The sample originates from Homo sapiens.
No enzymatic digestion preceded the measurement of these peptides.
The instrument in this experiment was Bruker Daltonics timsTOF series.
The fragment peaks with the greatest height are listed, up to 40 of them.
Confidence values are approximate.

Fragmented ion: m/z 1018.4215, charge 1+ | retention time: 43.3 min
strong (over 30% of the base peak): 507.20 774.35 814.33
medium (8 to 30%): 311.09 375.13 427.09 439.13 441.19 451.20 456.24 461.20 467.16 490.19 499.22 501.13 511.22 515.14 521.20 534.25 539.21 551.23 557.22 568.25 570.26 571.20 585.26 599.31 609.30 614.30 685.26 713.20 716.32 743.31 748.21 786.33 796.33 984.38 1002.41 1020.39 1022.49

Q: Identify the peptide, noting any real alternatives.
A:
1. DEPGSAWAW - 0.99

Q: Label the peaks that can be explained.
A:
ion	m/z
y7	774.35
b6	557.22
b7 +W	743.31
b8 +A	814.33
b6-H2O	539.21
b8-H2O	796.33
a8	786.33

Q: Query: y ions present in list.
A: y7.

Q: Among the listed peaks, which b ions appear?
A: b6, b7 and b8.

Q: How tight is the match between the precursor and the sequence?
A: A theoretical m/z of 1018.4265 puts the error at -4.9 ppm.